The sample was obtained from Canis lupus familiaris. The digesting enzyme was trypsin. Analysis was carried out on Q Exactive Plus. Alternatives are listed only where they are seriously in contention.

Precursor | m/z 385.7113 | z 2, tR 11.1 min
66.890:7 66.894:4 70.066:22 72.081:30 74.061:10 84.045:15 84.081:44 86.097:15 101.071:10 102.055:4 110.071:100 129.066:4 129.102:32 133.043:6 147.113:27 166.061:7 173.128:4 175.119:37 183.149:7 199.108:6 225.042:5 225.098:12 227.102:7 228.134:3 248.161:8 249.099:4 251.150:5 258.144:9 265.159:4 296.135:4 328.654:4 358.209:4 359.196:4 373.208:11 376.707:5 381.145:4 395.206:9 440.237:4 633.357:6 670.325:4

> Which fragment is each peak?
147.11 y1; 248.16 y2; 633.36 y6; 225.10 b2; 296.14 b3; 395.21 b4; 129.10 y1-H2O; 358.21 y3-H2O; 359.20 y3-NH3; 376.71 p-H2O++; 228.13 int VQ; 258.14 int SAV; 72.08 Imm-V; 74.06 Imm-T; 84.05 Imm-Q-NH3; 84.08 Imm-K-NH3; 101.07 Imm-Q; 110.07 Imm-H

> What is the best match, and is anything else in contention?
HSAVQTK [very likely]

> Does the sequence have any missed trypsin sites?
No missed sites.

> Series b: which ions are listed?
b2, b3 and b4.

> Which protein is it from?
protein-tyrosine-phosphatase (PTPN12, A0A8C0SYP1), residues 274 to 280.

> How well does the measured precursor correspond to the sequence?
Since the calculated m/z is 385.7114, the error works out to -0.3 ppm.